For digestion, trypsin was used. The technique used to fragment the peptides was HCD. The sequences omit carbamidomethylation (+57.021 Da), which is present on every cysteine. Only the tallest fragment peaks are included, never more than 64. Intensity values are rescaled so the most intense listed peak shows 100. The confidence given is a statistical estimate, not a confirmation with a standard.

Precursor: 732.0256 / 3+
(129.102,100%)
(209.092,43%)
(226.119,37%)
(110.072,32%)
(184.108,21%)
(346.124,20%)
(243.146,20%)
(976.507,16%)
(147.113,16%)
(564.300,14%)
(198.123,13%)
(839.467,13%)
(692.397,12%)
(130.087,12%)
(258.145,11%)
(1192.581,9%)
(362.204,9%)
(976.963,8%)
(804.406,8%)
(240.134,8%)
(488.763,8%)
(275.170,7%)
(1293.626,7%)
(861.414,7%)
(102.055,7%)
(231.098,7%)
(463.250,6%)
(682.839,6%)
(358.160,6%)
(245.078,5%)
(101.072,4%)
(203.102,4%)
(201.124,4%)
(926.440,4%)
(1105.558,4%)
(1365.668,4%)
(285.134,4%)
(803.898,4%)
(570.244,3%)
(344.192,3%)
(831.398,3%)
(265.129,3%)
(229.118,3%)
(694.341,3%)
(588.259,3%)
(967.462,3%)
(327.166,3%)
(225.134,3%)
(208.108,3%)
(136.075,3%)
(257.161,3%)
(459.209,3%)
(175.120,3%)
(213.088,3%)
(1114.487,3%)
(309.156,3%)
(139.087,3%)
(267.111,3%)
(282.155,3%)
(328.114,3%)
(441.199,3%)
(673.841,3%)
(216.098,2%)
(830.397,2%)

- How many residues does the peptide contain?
  Its length is 19 residues.

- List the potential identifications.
  NKTEDLEATSEHFKTTSQK (0.99)

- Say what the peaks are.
  147.113 y1
275.170 y2
362.204 y3
463.250 y4
564.300 y5
692.397 y6
839.467 y7
976.507 y8
488.763 y8^2+
1105.558 y9
1192.581 y10
1293.626 y11
682.839 y12^2+
803.898 y14^2+
861.414 y15^2+
243.146 b2
344.192 b3
588.259 b5
830.397 b7
129.102 y1-18
130.087 y1-17
257.161 y2-18
258.145 y2-17
673.841 y12-18^2+
967.462 y17-18^2+
225.134 b2-18
226.119 b2-17
327.166 b3-17
570.244 b5-18
201.124 internal DL-28
203.102 internal TT
213.088 internal TE-18
216.098 internal SQ
229.118 internal DL
231.098 internal TE
245.078 internal ED
285.134 internal HF
328.114 internal TED-18
346.124 internal TED
358.160 internal EDL
459.209 internal TEDL
101.072 immonium Q
102.055 immonium E
110.072 immonium H

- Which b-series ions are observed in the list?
  b2, b3, b5 and b7.

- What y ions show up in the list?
  y1, y2, y3, y4, y5, y6, y7, y8, y9, y10, y11, y12, y14 and y15.

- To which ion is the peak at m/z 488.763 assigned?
  mz=488.763; ion=y8^2+; description=the last 8 residues (HFKTTSQK), charge 2+